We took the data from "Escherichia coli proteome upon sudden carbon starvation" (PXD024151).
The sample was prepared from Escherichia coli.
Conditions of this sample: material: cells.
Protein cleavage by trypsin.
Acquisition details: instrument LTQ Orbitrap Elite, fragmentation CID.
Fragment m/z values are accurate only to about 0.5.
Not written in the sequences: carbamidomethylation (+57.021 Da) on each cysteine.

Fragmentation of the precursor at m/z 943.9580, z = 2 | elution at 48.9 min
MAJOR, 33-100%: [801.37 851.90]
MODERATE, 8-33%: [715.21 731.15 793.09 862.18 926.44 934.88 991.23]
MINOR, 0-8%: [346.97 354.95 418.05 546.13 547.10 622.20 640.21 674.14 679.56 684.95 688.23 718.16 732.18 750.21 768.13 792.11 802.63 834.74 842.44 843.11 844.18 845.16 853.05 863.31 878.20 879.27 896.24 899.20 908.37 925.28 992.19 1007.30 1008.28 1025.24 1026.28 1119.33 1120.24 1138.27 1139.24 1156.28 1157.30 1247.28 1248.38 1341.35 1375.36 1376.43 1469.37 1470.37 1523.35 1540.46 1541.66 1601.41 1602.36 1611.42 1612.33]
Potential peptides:
1) ALTPEQQQEMGQQAATR (prob. 99%)
Modifications: none | Theoretical neutral mass: 1885.8952 Da | Error: +3.3 ppm | Backbone bonds with an ion: 13 of 16 | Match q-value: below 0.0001 | Residues the ladder does not order: A1-L2, P4-E5, T16-R17
Labelled peaks:
mz,ion
346.97,y3
354.95,a4
418.05,y4
546.13,y5
547.10,y5 iso1
674.14,y6
731.15,y7
732.18,y7 iso1
768.13,b7
792.11,y14-H2O²⁺
801.37,y14²⁺
845.16,y8-NH3
851.90,y15²⁺
862.18,y8
863.31,y8 iso1
878.20,b8-H2O
896.24,b8
899.20,y16-H2O²⁺
934.88,parent-H2O²⁺
991.23,y9
992.19,y9 iso1
1007.30,b9-H2O
1025.24,b9
1026.28,b9 iso1
1119.33,y10
1120.24,y10 iso1
1138.27,b10-H2O
1156.28,b10
1157.30,b10 iso1
1247.28,y11
1248.38,y11 iso1
1341.35,b12
1375.36,y12
1376.43,y12 iso1
1469.37,b13
1470.37,b13 iso1
1540.46,b14
1541.66,b14 iso1
1601.41,y14
1602.36,y14 iso1
1611.42,b15
1612.33,b15 iso1